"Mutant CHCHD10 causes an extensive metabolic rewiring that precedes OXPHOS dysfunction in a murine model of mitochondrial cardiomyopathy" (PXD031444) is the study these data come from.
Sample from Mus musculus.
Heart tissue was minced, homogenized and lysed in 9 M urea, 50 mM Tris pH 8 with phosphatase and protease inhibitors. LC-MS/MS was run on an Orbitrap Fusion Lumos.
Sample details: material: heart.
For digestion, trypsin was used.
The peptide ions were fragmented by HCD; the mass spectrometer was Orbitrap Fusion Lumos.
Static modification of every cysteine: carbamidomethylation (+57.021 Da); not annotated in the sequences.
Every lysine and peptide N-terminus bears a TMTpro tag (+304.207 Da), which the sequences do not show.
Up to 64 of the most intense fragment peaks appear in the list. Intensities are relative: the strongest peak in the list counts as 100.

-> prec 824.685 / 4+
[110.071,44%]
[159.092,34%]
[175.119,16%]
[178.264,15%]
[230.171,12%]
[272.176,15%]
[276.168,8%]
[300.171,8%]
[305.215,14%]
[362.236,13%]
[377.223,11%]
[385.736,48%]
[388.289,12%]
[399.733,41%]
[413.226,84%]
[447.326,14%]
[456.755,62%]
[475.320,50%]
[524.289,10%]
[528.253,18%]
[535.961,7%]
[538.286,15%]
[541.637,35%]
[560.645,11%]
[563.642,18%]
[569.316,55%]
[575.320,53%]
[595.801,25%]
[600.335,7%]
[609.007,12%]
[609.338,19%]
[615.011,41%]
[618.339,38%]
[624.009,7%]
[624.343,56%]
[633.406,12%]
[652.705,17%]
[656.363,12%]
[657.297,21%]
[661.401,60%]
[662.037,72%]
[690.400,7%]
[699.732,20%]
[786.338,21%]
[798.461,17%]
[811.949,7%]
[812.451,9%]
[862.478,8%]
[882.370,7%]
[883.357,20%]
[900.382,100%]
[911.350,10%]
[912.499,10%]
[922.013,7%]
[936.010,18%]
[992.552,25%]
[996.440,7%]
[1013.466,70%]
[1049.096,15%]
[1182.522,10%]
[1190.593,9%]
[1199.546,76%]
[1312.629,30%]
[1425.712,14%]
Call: GIWHNYDKTFLIWINEEDHTR
Chance of being right: 0.99
Also possible: none in contention
Formula: C140[13C]14H225N35[15N]4O41; Taxon: Mus musculus; Measured neutral mass: 3294.711 Da; Order taken from the database: none
Assignments:
110.071 → Imm-H
159.092 → Imm-W
175.119 → y1
272.176 → int(IW-CO)
276.168 → y2
300.171 → int(IW)
305.215 → cleaved tag
362.236 → b1
399.733 → b4(2+)
413.226 → y3
447.326 → a2
456.755 → b5(2+)
475.320 → b2
528.253 → y4
538.286 → b6(2+)
541.637 → b8(3+)
575.320 → b9(3+)
595.801 → b7(2+)
624.343 → b10(3+)
633.406 → a3
657.297 → y5
661.401 → b3
662.037 → b11(3+)
699.732 → b12(3+)
786.338 → y6
798.461 → b4
811.949 → b8(2+)
812.451 → int(YDKT)
862.478 → b9(2+)
882.370 → y7-H2O
883.357 → y7-NH3
900.382 → y7
912.499 → b5
936.010 → b10(2+)
992.552 → b11(2+)
996.440 → y8-NH3
1013.466 → y8
1049.096 → b12(2+)
1182.522 → y9-NH3
1190.593 → b7
1199.546 → y9
1312.629 → y10
1425.712 → y11